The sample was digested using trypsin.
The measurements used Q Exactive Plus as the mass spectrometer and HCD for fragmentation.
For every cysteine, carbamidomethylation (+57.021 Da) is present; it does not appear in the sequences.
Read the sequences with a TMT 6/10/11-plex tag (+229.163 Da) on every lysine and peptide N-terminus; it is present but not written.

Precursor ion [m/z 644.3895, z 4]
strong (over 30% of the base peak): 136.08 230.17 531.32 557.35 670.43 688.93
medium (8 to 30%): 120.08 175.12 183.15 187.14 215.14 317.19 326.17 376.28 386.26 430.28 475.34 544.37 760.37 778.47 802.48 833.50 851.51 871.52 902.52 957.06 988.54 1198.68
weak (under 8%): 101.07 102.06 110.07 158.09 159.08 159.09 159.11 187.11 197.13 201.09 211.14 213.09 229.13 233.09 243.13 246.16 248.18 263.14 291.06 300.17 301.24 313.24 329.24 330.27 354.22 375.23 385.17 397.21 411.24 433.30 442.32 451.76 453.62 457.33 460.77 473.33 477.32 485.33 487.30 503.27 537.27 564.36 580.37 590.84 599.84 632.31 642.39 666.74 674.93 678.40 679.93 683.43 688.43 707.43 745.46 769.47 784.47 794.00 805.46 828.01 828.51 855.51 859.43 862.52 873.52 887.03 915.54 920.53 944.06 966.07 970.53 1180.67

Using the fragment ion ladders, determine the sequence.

The precursor, m/z 644.3895 with charge state 4+, has neutral mass 2573.529 Da.

y ladder, read from the C-terminal end, beginning with water plus a proton (19.018):
y1 175.12: +156.10 = R
y2 246.16: +71.04 = A
y3 317.19: +71.03 = A
y4 430.28: +113.09 = L/I
y5 531.32: +101.04 = T
y7 745.46: +214.14 = a gap that fits L/I + T (order open)
y8 802.48: +57.02 = G
y9 873.52: +71.04 = A
y10 988.54: +115.02 = D
y12 1198.68: +210.14 = a gap that fits L/I + P (order open)
Intact peptide (MH+) less the final y ion: 1375.86 = a gap, not read here

Starting from a proton (1.007), the b series reads from the N-terminus:
b1 329.24: +328.23 = V with the terminal +229.16
b2 442.32: +113.08 = L/I
b3 557.35: +115.03 = D
b4 670.43: +113.08 = L/I
b5 833.50: +163.07 = Y
b6 920.53: +87.03 = S

b 920.53 plus y 1198.68 differs from the neutral mass plus two protons by 456.33 = a gap that fits K(+229.16) + V (order open)

Together the steps give VLDLYS[456.33][210.14]DAG[214.14]TLAAR, with each open stretch written as its mass. Read L as L or I.

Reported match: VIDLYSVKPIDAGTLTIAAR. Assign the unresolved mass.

Gap 456.33 -> VK[TMT6plex] (456.326)
Gap 210.14 -> PI (210.137)
Gap 214.14 -> TL (214.132)
Total: 2573.520 Da calculated, 2573.529 Da from the precursor.

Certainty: 0.99
Fragment matches: 136.08 imm Y, 158.09 y1-NH3, 159.08 internal GT, 159.11 internal SV-CO, 175.12 y1, 183.15 internal PI-CO, 187.11 internal SV, 187.14 internal TL-CO, 197.13 internal TL-H2O, 211.14 internal PI, 215.14 internal TL, 229.13 y2-NH3, 230.17 cleaved tag, 246.16 y2, 300.17 y3-NH3, 301.24 a1, 317.19 y3, 326.17 internal PID, 329.24 b1, 397.21 internal PIDA, 430.28 y4, 442.32 b2, 457.33 internal VK, 531.32 y5, 544.37 internal SVK, 557.35 b3, 590.84 y12-H2O++, 599.84 y12++, 670.43 b4, 679.93 b8-H2O++, 683.43 internal KPID, 688.93 b8++, 707.43 internal YSVK, 745.46 y7, 769.47 y13-H2O++, 778.47 y13++, 784.47 y8-H2O, 794.00 b10++, 802.48 y8, 828.01 y14++, 828.51 y14++ isotope, 833.50 b5, 851.51 b11++, 855.51 y9-H2O, 862.52 y15-H2O++, 871.52 y15++, 873.52 y9, 887.03 b12++, 902.52 b6-H2O, 915.54 b13++, 920.53 b6, 944.06 y16-H2O++, 957.06 b14-H2O++, 966.07 b14++, 970.53 y10-H2O, 988.54 y10, 1180.67 y12-H2O, 1198.68 y12
Apparently also in the isolation window: DASEQVSATYEEQVAELEESLNSTK, charge 5, m/z 643.92; its peaks: 376.28 y1, 477.32 y2, 503.27 b3, 564.36 y3, 632.31 b4, 678.40 y4, 760.37 b5, 859.43 b6